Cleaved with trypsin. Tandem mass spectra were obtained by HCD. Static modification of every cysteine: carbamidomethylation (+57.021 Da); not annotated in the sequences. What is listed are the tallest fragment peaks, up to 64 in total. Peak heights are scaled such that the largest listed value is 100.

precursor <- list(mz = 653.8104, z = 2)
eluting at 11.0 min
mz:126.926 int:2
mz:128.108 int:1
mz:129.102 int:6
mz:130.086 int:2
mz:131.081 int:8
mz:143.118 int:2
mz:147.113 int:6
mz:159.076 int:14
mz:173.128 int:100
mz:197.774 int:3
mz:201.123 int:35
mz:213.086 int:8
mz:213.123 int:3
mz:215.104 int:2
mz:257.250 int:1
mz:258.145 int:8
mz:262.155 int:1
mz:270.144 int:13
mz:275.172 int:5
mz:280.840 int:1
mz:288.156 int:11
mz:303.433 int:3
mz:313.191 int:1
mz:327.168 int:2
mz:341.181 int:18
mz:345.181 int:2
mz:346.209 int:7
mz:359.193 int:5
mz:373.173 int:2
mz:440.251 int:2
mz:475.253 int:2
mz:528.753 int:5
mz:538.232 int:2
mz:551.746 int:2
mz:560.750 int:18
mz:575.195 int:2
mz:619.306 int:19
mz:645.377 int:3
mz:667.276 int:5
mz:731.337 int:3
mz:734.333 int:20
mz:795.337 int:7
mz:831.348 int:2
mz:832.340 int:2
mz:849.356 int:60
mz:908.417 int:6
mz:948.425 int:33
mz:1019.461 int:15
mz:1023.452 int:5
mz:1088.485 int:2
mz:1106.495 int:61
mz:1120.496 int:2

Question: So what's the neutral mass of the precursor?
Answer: With 1.00728 as the proton mass, (m/z − 1.00728) × 2 = 1305.606 Da.

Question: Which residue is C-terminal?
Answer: Lysine (K)

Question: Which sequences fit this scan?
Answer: SISAVDDGSEAQK (confidence 99%)

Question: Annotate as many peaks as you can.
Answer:
- y1-H2O, 129.102
- y1-NH3, 130.086
- int. SA-CO, 131.081
- y1, 147.113
- int. SA, 159.076
- a2, 173.128
- b2, 201.123
- int. VD, 215.104
- y2-NH3, 258.145
- b3-H2O, 270.144
- y2, 275.172
- b3, 288.156
- b4-H2O, 341.181
- y3, 346.209
- b4, 359.193
- int. SAVD, 373.173
- b5-H2O, 440.251
- y4, 475.253
- y6, 619.306
- y7, 734.333
- y8-H2O, 831.348
- y8-NH3, 832.340
- y8, 849.356
- y9, 948.425
- y10, 1019.461
- y11-H2O, 1088.485
- y11, 1106.495